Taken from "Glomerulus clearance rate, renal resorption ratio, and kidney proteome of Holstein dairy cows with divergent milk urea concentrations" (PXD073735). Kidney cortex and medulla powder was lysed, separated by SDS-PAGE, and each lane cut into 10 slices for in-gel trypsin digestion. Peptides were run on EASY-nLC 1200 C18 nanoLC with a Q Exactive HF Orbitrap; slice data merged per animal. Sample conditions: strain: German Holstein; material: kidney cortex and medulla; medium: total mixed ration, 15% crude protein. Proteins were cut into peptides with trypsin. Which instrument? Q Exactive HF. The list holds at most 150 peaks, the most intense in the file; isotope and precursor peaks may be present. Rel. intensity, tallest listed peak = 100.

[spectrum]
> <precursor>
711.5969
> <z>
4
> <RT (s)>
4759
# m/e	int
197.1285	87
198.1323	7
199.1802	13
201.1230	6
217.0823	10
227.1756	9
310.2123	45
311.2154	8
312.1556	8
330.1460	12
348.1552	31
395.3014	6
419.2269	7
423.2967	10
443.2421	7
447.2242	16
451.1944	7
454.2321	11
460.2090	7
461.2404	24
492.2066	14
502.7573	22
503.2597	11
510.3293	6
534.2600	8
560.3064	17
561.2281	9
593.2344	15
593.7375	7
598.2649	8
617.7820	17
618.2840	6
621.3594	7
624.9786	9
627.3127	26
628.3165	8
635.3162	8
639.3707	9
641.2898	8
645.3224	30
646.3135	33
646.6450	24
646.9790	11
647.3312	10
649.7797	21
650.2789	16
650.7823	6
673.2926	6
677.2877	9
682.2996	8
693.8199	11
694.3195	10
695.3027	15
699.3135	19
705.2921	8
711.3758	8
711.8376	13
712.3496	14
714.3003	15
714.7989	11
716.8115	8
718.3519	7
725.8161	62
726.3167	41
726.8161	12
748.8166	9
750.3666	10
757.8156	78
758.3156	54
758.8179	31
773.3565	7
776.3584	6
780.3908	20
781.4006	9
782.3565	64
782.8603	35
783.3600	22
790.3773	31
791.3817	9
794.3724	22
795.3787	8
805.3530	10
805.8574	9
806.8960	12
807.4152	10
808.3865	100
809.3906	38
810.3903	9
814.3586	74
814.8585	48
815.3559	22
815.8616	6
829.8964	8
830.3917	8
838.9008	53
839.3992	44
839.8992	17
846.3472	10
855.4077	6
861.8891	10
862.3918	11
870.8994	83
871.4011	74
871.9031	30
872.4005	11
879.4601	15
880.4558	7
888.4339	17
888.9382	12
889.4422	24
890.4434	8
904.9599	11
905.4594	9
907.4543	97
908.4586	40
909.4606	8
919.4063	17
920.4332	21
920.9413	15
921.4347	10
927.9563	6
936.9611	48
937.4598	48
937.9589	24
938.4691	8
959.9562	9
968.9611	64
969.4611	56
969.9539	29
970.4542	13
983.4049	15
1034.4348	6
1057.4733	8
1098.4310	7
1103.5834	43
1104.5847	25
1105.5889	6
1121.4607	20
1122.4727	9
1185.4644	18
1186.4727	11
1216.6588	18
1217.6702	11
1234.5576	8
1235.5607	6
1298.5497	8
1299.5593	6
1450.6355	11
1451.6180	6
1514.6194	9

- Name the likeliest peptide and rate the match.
  LPYSPSYVPVILSELSDHM(ox)TFM(ox)ER [0.95]

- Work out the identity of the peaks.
  197.1285 internal VP, 198.1323 internal VP iso1, 199.1802 internal IL-28, 201.1230 internal LS, 217.0823 internal SE, 227.1756 internal IL, 310.2123 internal PVI, 311.2154 internal PVI iso1, 330.1460 internal PYS-18, 348.1552 internal PYS, 423.2967 internal PVIL, 447.2242 internal PSYV, 451.1944 y(3), 460.2090 y(7)-64(2+), 461.2404 b(4), 492.2066 y(7)(2+), 510.3293 internal PVILS, 593.2344 y(9)(2+), 593.7375 y(9)(2+) iso1, 598.2649 y(4), 617.7820 y(10)-64(2+), 618.2840 y(10)-64(2+) iso1, 627.3127 b(6)-18, 628.3165 b(6)-18 iso1, 635.3162 y(5)-64, 639.3707 internal PVILSE, 645.3224 b(6), 646.3135 y(16)(3+), 646.6450 y(16)(3+) iso1, 646.9790 y(16)(3+) iso2, 649.7797 y(10)(2+), 650.2789 y(10)(2+) iso1, 650.7823 y(10)(2+) iso2, 682.2996 y(11)-64(2+), 695.3027 internal PYSPSY, 699.3135 y(5), 705.2921 y(11)-18(2+), 714.3003 y(11)(2+), 714.7989 y(11)(2+) iso1, 725.8161 y(12)-64(2+), 726.3167 y(12)-64(2+) iso1, 726.8161 y(12)-64(2+) iso2, 748.8166 y(12)-18(2+), 757.8156 y(12)(2+), 758.3156 y(12)(2+) iso1, 758.8179 y(12)(2+) iso2, 780.3908 a(7), 781.4006 a(7) iso1, 782.3565 y(13)-64(2+), 782.8603 y(13)-64(2+) iso1, 783.3600 y(13)-64(2+) iso2, 790.3773 b(7)-18, 791.3817 b(7)-18 iso1, 805.3530 y(13)-18(2+), 805.8574 y(13)-18(2+) iso1, 808.3865 b(7), 809.3906 b(7) iso1, 810.3903 b(7) iso2, 814.3586 y(13)(2+), 814.8585 y(13)(2+) iso1, 815.3559 y(13)(2+) iso2, 815.8616 y(13)(2+) iso3, 838.9008 y(14)-64(2+), 839.3992 y(14)-64(2+) iso1, 839.8992 y(14)-64(2+) iso2, 846.3472 y(6), 861.8891 y(14)-18(2+), 862.3918 y(14)-18(2+) iso1, 870.8994 y(14)(2+), 871.4011 y(14)(2+) iso1, 871.9031 y(14)(2+) iso2, 872.4005 y(14)(2+) iso3, 879.4601 a(8), 880.4558 a(8) iso1, 888.4339 y(15)-64(2+), 888.9382 y(15)-64(2+) iso1, 889.4422 b(8)-18, 890.4434 b(8)-18 iso1, 907.4543 b(8), 908.4586 b(8) iso1, 909.4606 b(8) iso2, 919.4063 y(7)-64, 920.4332 y(15)(2+), 920.9413 y(15)(2+) iso1, 921.4347 y(15)(2+) iso2, 936.9611 y(16)-64(2+), 937.4598 y(16)-64(2+) iso1, 937.9589 y(16)-64(2+) iso2, 959.9562 y(16)-18(2+), 968.9611 y(16)(2+), 969.4611 y(16)(2+) iso1, 983.4049 y(7), 1034.4348 y(8)-64, 1098.4310 y(8), 1103.5834 b(10), 1104.5847 b(10) iso1, 1105.5889 b(10) iso2, 1121.4607 y(9)-64, 1122.4727 y(9)-64 iso1, 1185.4644 y(9), 1186.4727 y(9) iso1, 1216.6588 b(11), 1217.6702 b(11) iso1, 1234.5576 y(10)-64, 1235.5607 y(10)-64 iso1, 1298.5497 y(10), 1299.5593 y(10) iso1, 1514.6194 y(12)

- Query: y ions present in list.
  y3, y4, y5, y6, y7, y8, y9, y10, y11, y12, y13, y14, y15 and y16.

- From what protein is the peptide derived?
  UDP-glucuronosyltransferase (LOC100138004, E1BBB3), residues 189 to 212.